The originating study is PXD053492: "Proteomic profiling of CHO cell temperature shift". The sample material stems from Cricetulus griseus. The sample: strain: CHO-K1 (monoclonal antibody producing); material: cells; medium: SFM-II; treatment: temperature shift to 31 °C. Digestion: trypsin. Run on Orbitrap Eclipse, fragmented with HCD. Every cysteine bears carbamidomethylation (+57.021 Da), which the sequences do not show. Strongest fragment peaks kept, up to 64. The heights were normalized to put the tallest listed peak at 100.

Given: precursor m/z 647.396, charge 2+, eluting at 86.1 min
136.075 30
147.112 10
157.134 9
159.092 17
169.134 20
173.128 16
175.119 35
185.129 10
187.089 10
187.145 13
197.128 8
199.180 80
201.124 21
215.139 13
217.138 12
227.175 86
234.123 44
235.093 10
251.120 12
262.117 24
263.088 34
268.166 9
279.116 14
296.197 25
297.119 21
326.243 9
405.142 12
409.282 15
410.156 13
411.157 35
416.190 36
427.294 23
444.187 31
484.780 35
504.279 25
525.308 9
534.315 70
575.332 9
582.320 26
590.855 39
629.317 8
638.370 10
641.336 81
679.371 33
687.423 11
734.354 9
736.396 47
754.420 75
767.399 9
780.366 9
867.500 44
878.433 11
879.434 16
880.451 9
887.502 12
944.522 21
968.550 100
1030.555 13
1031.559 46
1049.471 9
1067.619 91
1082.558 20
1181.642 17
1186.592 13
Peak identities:
175.119: y1
504.279: y4
641.336: y5
754.420: y6
867.500: y7
968.550: y8
484.780: y8++
1067.619: y9
534.315: y9++
590.855: y10++
227.175: b2
326.243: b3
427.294: b4
525.308: y9-H2O++
409.282: b4-H2O
199.180: a2
173.128: internal VT-CO
187.145: internal TL-CO
197.128: internal TL-H2O
201.124: internal VT
215.139: internal TL
Top candidate: ILVTLLHSLER
ID confidence: 99%
Formula: C59H104N16O16
Calculated mass: 1292.7816 Da
Explained intensity: 53%
Backbone bonds with an ion: 8 of 10
Observed mass: 1292.777 Da
Order taken from the database: S8-E10